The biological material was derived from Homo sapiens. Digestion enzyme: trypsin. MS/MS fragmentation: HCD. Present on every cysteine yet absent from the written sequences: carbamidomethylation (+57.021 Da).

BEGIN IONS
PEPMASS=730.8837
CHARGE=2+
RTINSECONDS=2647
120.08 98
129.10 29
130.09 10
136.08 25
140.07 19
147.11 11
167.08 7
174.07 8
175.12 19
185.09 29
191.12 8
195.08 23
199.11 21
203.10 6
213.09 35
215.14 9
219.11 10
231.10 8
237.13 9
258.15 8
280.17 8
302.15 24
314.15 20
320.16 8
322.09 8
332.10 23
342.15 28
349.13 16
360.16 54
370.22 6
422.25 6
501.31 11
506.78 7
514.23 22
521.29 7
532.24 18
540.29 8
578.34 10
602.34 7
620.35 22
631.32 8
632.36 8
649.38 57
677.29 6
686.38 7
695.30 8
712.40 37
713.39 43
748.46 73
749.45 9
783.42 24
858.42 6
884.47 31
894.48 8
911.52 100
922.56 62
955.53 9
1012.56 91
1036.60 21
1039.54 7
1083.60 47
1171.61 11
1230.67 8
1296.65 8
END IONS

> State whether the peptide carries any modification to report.
Modifications to report: none.

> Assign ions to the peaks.
147.11	y1+ +K
422.25	y3+ +FQ
578.34	y4+ +R
649.38	y5+ +A
748.46	y6+ +V
911.52	y7+ +Y
1012.56	y8+ +T
506.78	y8++
1083.60	y9+ +A
1230.67	y10+ +F
231.10	b2+ +ET
1039.54	b9+
129.10	y1-H2O+
130.09	y1-NH3+
258.15	y2-NH3+
632.36	y5-NH3+
894.48	y7-NH3+
213.09	b2-H2O+
360.16	b3-H2O+
532.24	b5-H2O+
695.30	b6-H2O+
1296.65	b11-H2O+
203.10	a2+
191.12	int(FA-CO)
219.11	int(FA)
302.15	int(TFA-H2O)
320.16	int(TFA)
120.08	imm(F)
136.08	imm(Y)

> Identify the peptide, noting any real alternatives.
ETFATYVARFQK, 0.99

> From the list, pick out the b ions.
b2 and b9.